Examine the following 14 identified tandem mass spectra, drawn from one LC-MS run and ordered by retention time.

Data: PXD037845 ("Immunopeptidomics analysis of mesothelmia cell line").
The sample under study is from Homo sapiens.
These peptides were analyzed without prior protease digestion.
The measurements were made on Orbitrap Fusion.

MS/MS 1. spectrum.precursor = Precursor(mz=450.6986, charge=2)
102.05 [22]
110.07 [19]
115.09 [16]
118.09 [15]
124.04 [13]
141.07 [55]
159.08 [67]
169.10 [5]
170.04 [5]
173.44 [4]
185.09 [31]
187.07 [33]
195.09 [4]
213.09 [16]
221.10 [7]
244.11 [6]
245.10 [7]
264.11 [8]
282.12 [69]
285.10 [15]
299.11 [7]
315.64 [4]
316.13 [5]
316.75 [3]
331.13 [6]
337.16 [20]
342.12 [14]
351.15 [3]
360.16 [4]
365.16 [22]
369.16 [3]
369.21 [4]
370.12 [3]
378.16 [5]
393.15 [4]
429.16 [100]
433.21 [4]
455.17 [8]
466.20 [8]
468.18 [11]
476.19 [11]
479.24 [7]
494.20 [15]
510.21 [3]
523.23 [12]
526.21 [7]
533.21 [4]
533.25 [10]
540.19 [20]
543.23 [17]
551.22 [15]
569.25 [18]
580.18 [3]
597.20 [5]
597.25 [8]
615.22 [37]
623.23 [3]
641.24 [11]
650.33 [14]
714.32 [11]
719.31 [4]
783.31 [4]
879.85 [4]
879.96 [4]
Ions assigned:
118.09 → y1
433.21 → y4
714.32 → y7
187.07 → b2
468.18 → b5
615.22 → b6
783.31 → b8
369.21 → y4-CH4SO
650.33 → y7-CH4SO
551.22 → b6-CH4SO
597.20 → b6-H2O
299.11 → b6-H2O 2+
719.31 → b8-CH4SO
159.08 → a2
264.11 → int(SGH-H2O)
282.12 → int(SGH)
316.13 → int(M(ox)PA)
342.12 → int(GHM(ox))
429.16 → int(SGHM(ox))
102.05 → immonium E
110.07 → immonium H
ID: GESGHM(ox)PAV [99%]
Error: +2.1 ppm; From protein: Mitogen-activated protein kinase-binding protein 1 (MAPKBP1, O60336); Species: Homo sapiens; Order not shown by the fragments: G1-E2, S3-H5, P7-A8

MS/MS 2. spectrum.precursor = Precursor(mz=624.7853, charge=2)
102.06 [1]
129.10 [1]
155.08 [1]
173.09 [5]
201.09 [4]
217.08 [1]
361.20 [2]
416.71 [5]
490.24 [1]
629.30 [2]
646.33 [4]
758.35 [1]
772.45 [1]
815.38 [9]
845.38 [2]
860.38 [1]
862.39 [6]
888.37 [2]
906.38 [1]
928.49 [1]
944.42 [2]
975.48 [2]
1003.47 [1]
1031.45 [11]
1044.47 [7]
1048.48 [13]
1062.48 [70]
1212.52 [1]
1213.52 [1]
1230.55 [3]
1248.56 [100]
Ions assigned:
361.20 → y2
490.24 → y3
416.71 → y6 2+
1048.48 → y8
201.09 → b2
888.37 → b8
1044.47 → b9
815.38 → y6-NH3
944.42 → y7-NH3
1031.45 → y8-NH3
173.09 → a2
860.38 → a8
1248.56 → precursor
102.06 → immonium E
ID: AESEGERERW [99%]
Error: +2.4 ppm; From protein: Serine/threonine-protein kinase MRCK gamma (CDC42BPG, Q6DT37); Species: Homo sapiens; Order not shown by the fragments: A1-E2, S3-E4, G5-R7

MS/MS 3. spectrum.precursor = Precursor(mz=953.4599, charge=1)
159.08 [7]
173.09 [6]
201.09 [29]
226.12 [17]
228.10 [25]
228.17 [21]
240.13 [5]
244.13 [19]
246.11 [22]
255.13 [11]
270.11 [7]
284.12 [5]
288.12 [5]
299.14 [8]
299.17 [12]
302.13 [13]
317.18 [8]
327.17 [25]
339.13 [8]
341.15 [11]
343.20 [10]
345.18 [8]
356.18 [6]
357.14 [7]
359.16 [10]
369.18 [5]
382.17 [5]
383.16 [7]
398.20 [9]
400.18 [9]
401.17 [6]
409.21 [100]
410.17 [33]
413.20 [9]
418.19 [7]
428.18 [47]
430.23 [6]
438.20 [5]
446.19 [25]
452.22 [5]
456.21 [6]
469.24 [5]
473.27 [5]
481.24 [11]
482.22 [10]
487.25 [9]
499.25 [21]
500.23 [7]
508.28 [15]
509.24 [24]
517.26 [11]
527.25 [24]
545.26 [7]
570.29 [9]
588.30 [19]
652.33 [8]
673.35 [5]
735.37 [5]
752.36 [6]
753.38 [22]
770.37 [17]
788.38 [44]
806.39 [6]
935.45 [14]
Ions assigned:
409.21 → y3
508.28 → y4
652.33 → y6
753.38 → y7
201.09 → b2
302.13 → b3
359.16 → b4
446.19 → b5
545.26 → b6
673.35 → b7
788.38 → b8
735.37 → y7-H2O
341.15 → b4-H2O
428.18 → b5-H2O
527.25 → b6-H2O
770.37 → b8-H2O
173.09 → a2
418.19 → a5
517.26 → a6
935.45 → precursor-H2O
159.08 → int(TG)
228.10 → int(TGS-H2O)
228.17 → int(VK)
244.13 → int(KD)
246.11 → int(TGS)
270.11 → int(ETG-H2O)
288.12 → int(ETG)
343.20 → int(VKD)
345.18 → int(TGSV)
430.23 → int(SVKD)
ID: AETGSVKDF [99%]
Error: +2.6 ppm; From protein: Ataxin-7-like protein 3B (ATXN7L3B, Q96GX2); Species: Homo sapiens; Order not shown by the fragments: A1-E2

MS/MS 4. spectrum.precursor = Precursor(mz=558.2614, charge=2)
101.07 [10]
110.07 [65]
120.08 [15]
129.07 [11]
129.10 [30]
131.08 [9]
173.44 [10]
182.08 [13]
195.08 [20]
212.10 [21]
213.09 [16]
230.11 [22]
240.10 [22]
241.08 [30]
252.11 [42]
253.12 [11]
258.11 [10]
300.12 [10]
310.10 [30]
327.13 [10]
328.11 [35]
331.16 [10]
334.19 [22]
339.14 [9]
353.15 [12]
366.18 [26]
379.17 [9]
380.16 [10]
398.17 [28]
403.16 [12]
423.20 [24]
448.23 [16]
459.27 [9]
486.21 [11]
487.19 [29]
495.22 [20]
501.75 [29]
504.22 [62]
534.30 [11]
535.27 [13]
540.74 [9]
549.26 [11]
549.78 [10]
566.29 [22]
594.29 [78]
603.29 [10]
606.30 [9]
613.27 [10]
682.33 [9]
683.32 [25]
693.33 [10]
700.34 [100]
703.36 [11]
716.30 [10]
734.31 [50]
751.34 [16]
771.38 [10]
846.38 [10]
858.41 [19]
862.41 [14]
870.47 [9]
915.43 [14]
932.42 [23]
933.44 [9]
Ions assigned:
253.12 → y2
504.22 → y4
603.29 → y5
700.34 → y6
771.38 → y7
858.41 → y8
258.11 → b2
486.21 → y4-H2O
487.19 → y4-NH3
682.33 → y6-H2O
683.32 → y6-NH3
240.10 → b2-H2O
241.08 → b2-NH3
327.13 → b3-H2O
328.11 → b3-NH3
398.17 → b4-H2O
495.22 → b5-H2O
594.29 → b6-H2O
366.18 → b7-H2O 2+
846.38 → b8-NH3
423.20 → b8-H2O 2+
932.42 → b9-H2O
101.07 → a1
230.11 → a2
549.26 → precursor-H2O 2+
252.11 → int(HN)
334.19 → int(PVH)
339.14 → int(HNS)
448.23 → int(PVHN)
535.27 → int(PVHNS)
110.07 → immonium H
120.08 → immonium F
ID: QESAPVHNSF [99%]
Error: +3.5 ppm; From protein: Transmembrane protein 131-like (TMEM131L, A2VDJ0); Species: Homo sapiens; Order not shown by the fragments: Q1-E2, H7-N8, S9-F10

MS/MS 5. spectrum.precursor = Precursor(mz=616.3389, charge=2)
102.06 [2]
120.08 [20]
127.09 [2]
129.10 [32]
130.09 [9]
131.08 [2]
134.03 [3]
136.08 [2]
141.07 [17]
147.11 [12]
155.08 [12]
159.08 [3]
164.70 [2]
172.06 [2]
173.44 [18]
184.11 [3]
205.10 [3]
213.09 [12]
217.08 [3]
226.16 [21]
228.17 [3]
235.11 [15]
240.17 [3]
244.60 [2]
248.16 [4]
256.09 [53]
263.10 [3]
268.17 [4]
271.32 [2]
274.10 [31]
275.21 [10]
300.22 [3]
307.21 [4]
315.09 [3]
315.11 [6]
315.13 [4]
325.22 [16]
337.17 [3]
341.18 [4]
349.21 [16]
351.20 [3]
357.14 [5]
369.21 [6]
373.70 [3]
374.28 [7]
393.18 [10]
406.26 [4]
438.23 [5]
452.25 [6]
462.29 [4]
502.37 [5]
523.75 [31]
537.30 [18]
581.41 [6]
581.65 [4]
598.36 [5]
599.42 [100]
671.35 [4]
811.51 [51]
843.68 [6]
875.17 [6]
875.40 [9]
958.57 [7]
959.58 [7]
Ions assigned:
147.11 → y1
275.21 → y2
374.28 → y3
502.37 → y4
599.42 → y5
300.22 → y5 2+
811.51 → y7
406.26 → y7 2+
958.57 → y8
537.30 → y9 2+
159.08 → b2
274.10 → b3
129.10 → y1-H2O
130.09 → y1-NH3
141.07 → b2-H2O
256.09 → b3-H2O
131.08 → a2
213.09 → int(PD)
217.08 → int(TD)
226.16 → int(PK)
228.17 → int(KV)
235.11 → int(DF-CO)
263.10 → int(DF)
325.22 → int(PKV)
341.18 → int(DPK)
438.23 → int(PDPK)
120.08 → immonium F
959.58 → y8 13C
ID: GTDFPDPKVKK [99%]
Error: +2.0 ppm; From protein: F-box only protein 6 (FBXO6, Q9NRD1); Species: Homo sapiens; Order not shown by the fragments: G1-T2, P5-D6

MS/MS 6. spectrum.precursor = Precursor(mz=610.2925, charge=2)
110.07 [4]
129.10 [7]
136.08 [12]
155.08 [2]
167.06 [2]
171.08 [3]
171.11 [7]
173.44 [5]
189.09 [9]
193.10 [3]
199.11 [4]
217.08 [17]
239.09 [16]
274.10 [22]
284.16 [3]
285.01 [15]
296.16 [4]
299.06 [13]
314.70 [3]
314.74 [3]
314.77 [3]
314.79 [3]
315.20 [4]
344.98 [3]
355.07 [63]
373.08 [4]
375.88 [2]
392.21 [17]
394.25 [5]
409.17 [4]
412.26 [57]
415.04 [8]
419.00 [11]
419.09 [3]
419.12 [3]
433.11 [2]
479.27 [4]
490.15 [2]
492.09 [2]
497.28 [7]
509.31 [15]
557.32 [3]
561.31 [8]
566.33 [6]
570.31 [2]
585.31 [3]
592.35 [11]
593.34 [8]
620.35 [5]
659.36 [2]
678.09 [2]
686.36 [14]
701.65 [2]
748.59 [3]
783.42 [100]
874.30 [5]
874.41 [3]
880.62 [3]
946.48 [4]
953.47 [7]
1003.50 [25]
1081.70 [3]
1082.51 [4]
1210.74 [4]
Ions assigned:
686.36 → y5
783.42 → y6
392.21 → y6 2+
946.48 → y7
1003.50 → y8
217.08 → b2
274.10 → b3
189.09 → a2
136.08 → immonium Y
ID: SEGYPGKRYY [90%]
Error: +2.9 ppm; From protein: Serine hydroxymethyltransferase, mitochondrial (SHMT2, P34897); Species: Homo sapiens; Order not shown by the fragments: S1-E2, G6-Y10

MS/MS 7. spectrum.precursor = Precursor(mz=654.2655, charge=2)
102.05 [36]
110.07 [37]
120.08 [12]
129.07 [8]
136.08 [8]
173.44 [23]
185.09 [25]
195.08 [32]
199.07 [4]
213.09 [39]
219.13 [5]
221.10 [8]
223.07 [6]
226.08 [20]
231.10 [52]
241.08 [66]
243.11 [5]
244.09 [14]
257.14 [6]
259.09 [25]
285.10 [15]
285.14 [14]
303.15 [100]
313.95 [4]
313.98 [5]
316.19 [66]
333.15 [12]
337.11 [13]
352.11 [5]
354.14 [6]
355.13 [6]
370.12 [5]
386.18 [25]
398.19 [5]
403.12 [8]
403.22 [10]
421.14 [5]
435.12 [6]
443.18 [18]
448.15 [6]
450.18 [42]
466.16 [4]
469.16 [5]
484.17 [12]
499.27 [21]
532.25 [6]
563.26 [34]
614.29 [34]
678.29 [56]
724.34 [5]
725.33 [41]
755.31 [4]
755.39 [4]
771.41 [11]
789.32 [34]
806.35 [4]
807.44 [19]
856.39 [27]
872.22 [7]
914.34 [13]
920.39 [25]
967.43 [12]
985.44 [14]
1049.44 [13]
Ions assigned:
303.15 → y2
450.18 → y3
563.26 → y4
678.29 → y5
806.35 → y6
920.39 → y7
1049.44 → y8
259.09 → b2
285.14 → y2-H2O
386.18 → y3-CH4SO
499.27 → y4-CH4SO
614.29 → y5-CH4SO
789.32 → y6-NH3
856.39 → y7-CH4SO
985.44 → y8-CH4SO
241.08 → b2-H2O
370.12 → b3-H2O
484.17 → b4-H2O
102.05 → a1
231.10 → a2
226.08 → int(EN-H2O)
243.11 → int(NQ)
244.09 → int(EN)
285.10 → int(M(ox)H)
398.19 → int(LM(ox)H)
110.07 → immonium H
120.08 → immonium F
ID: EEENQDLM(ox)HF [99%]
Error: +2.2 ppm; From protein: Glutamine and serine-rich protein 1 (QSER1, Q2KHR3); Species: Homo sapiens; Order not shown by the fragments: H9-F10

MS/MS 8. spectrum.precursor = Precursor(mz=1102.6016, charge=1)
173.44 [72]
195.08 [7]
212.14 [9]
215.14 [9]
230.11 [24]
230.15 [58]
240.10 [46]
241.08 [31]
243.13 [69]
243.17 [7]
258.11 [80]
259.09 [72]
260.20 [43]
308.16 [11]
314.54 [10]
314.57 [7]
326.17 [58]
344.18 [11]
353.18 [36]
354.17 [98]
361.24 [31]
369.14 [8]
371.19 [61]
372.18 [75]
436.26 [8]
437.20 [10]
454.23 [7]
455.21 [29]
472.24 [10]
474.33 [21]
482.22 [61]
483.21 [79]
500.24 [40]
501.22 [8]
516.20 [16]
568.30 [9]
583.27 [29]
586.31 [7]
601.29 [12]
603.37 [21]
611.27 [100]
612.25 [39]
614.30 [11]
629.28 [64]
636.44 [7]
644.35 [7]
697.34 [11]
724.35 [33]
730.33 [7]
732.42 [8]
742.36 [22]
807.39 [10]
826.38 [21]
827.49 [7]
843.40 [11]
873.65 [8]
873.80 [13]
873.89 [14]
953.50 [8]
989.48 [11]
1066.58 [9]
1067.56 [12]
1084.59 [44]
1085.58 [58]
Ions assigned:
260.20 → y2
361.24 → y3
474.33 → y4
603.37 → y5
732.42 → y6
258.11 → b2
371.19 → b3
500.24 → b4
629.28 → b5
742.36 → b6
843.40 → b7
827.49 → y7-H2O
482.22 → b4-H2O
483.21 → b4-NH3
611.27 → b5-H2O
612.25 → b5-NH3
724.35 → b6-H2O
826.38 → b7-NH3
953.50 → b8-H2O
230.11 → a2
472.24 → a4
601.29 → a5
1084.59 → precursor-H2O
1085.58 → precursor-NH3
212.14 → int(TK-H2O)
215.14 → int(LT)
230.15 → int(TK)
241.08 → int(EE-H2O)
243.13 → int(EI)
259.09 → int(EE)
326.17 → int(ELT-H2O)
344.18 → int(ELT)
354.17 → int(EIE-H2O)
372.18 → int(EIE)
501.22 → int(EIEE)
ID: QEIEELTKI [99%]
Error: +2.3 ppm; From protein: Transforming acidic coiled-coil-containing protein 1 (TACC1, O75410); Species: Homo sapiens; Order not shown by the fragments: Q1-E2, K8-I9

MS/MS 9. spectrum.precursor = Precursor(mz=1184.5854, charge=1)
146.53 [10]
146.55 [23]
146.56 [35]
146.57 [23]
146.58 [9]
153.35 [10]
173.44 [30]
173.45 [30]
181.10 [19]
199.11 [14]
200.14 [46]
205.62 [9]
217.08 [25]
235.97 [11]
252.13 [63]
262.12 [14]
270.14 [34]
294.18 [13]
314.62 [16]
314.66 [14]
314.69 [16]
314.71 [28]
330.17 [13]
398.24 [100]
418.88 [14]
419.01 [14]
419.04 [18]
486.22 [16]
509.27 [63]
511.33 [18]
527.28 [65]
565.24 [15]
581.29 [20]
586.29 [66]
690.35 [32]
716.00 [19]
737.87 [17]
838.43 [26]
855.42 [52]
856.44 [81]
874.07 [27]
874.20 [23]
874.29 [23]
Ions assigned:
586.29 → y4
855.42 → y7
217.08 → b2
330.17 → b3
856.44 → b8
581.29 → b6-H2O
838.43 → b8-H2O
252.13 → int(PTA-H2O)
270.14 → int(PTA)
398.24 → int(PTAK)
527.28 → int(PTAKE)
690.35 → int(PTAKEY)
ID: SELPTAKEYF [90%]
Error: +1.7 ppm; From protein: Ubiquitin carboxyl-terminal hydrolase 7 (USP7, Q93009); Species: Homo sapiens; Order not shown by the fragments: S1-E2, P4-A6, K7-E8, Y9-F10

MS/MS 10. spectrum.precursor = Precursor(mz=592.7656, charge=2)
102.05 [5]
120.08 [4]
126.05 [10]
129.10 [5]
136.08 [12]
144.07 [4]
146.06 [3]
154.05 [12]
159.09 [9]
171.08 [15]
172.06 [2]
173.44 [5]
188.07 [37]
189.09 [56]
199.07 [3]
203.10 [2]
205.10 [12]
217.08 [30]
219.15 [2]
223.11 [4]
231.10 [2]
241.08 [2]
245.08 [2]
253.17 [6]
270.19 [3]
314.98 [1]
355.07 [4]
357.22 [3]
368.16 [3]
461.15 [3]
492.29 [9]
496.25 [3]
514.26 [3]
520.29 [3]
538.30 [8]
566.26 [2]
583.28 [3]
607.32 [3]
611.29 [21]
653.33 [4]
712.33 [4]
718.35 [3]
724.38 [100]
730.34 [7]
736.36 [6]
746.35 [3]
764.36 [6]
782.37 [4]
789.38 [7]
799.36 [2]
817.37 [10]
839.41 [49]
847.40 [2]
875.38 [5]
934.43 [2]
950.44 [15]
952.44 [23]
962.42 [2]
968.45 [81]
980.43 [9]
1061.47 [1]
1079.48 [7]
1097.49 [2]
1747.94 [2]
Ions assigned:
205.10 → y1
368.16 → y2
611.29 → y4
724.38 → y5
839.41 → y6
968.45 → y7
1097.49 → y8
217.08 → b2
461.15 → b4
730.34 → b6
817.37 → b7
980.43 → b8
950.44 → y7-H2O
1079.48 → y8-H2O
199.07 → b2-H2O
712.33 → b6-H2O
799.36 → b7-H2O
962.42 → b8-H2O
189.09 → a2
789.38 → a7
952.44 → a8
245.08 → int(ED)
270.19 → int(IR)
357.22 → int(IRS)
514.26 → int(EDIR)
520.29 → int(IRSY)
102.05 → immonium E
136.08 → immonium Y
159.09 → immonium W
ID: SEEDIRSYW [99%]
Error: +1.8 ppm; From protein: Solute carrier family 26 member 9 (SLC26A9, Q7LBE3); Species: Homo sapiens; Order not shown by the fragments: none

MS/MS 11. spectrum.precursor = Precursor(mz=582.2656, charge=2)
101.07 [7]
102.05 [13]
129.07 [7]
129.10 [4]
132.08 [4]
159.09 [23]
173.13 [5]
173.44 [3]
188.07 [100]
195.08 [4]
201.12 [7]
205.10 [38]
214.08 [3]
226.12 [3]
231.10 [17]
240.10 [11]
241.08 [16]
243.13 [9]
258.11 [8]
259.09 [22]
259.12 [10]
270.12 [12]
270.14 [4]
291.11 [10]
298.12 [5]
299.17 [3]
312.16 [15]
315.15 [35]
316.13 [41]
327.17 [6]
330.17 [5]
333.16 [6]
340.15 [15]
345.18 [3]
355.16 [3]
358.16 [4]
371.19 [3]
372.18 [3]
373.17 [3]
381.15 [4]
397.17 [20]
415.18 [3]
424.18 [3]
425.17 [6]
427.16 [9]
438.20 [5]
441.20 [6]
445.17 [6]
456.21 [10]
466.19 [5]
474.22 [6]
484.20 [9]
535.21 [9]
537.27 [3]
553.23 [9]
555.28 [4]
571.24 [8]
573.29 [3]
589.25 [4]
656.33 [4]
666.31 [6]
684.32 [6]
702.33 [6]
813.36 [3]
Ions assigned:
205.10 → y1
333.16 → y2
259.09 → b2
358.16 → b3
415.18 → b4
589.25 → b6
702.33 → b7
315.15 → y2-H2O
316.13 → y2-NH3
445.17 → y3-NH3
241.08 → b2-H2O
340.15 → b3-H2O
397.17 → b4-H2O
484.20 → b5-H2O
571.24 → b6-H2O
684.32 → b7-H2O
813.36 → b8-H2O
102.05 → a1
231.10 → a2
330.17 → a3
173.13 → int(SL-CO)
201.12 → int(SL)
240.10 → int(EQ-H2O)
243.13 → int(LE)
258.11 → int(EQ)
345.18 → int(GSSL)
371.19 → int(LEQ)
159.09 → immonium W
ID: EEVGSSLEQW [99%]
Error: +2.1 ppm; From protein: Cytochrome P450 26A1 (CYP26A1, O43174); Species: Homo sapiens; Order not shown by the fragments: none

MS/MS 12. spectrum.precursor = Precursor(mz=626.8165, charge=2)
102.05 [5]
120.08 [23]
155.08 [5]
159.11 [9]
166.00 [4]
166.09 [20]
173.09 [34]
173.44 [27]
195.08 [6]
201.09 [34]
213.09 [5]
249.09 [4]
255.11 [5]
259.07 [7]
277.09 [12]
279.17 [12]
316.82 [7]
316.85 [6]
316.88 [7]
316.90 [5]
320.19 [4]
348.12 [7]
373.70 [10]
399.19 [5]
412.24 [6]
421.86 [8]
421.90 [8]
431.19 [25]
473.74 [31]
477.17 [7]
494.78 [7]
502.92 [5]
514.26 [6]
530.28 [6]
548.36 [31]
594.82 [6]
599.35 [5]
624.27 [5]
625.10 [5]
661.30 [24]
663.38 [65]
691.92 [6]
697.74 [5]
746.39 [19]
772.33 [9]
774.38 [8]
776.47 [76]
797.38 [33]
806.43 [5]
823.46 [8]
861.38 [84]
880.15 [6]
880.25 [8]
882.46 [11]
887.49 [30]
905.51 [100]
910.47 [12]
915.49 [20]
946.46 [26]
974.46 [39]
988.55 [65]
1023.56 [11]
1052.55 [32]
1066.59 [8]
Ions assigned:
166.09 → y1
279.17 → y2
548.36 → y4
663.38 → y5
776.47 → y6
905.51 → y7
1052.55 → y8
201.09 → b2
348.12 → b3
477.17 → b4
861.38 → b7
431.19 → b7 2+
974.46 → b8
887.49 → y7-H2O
988.55 → y8-CH4SO
797.38 → b7-CH4SO
910.47 → b8-CH4SO
173.09 → a2
946.46 → a8
249.09 → int(EM(ox)-CO)
259.07 → int(EM(ox)-H2O)
277.09 → int(EM(ox))
514.26 → int(EIDR)
102.05 → immonium E
120.08 → immonium F
ID: AEM(ox)EIDRILF [99%]
Error: +1.2 ppm; From protein: Charged multivesicular body protein 3 (CHMP3, Q9Y3E7); Species: Homo sapiens; Order not shown by the fragments: A1-E2

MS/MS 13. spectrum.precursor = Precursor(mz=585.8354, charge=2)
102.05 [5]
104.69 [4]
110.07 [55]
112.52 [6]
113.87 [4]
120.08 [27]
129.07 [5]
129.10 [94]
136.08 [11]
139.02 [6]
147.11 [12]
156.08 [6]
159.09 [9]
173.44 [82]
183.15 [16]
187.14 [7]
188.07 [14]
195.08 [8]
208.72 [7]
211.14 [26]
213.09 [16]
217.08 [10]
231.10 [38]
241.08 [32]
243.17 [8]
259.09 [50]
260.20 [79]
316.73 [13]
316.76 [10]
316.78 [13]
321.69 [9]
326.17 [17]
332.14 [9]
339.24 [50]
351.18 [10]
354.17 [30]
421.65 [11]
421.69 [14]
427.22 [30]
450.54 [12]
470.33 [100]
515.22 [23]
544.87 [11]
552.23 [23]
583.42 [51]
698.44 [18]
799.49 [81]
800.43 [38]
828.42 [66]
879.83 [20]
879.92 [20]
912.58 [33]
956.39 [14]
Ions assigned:
260.20 → y2
470.33 → y4
583.42 → y5
698.44 → y6
799.49 → y7
912.58 → y8
259.09 → b2
243.17 → y2-NH3
241.08 → b2-H2O
354.17 → b3-H2O
102.05 → a1
231.10 → a2
326.17 → int(DLP)
339.24 → int(PIK)
427.22 → int(TDLP)
ID: EEITDLPIKL [99%]
Error: +1.6 ppm; From protein: 26S proteasome non-ATPase regulatory subunit 12 (PSMD12, O00232); Species: Homo sapiens; Order not shown by the fragments: P7-I8, K9-L10

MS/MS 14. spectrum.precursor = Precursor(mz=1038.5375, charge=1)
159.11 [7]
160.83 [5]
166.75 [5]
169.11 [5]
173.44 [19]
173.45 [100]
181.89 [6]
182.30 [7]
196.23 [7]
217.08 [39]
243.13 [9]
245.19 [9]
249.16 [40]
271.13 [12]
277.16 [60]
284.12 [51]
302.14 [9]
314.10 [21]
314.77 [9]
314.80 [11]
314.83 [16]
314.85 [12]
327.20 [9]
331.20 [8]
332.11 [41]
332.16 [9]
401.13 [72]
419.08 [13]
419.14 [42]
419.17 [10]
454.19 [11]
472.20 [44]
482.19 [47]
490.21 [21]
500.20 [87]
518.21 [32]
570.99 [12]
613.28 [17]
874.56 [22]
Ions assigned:
245.19 → y2
217.08 → b2
332.11 → b3
419.14 → b4
518.21 → b5
401.13 → b4-H2O
500.20 → b5-H2O
613.28 → b6-H2O
490.21 → a5
284.12 → int(DSV-H2O)
302.14 → int(DSV)
ID: SEDSVIYII [99%]
Error: +2.1 ppm; From protein: DENN domain-containing protein 3 (DENND3, A2RUS2); Species: Homo sapiens; Order not shown by the fragments: S1-E2, I6-Y7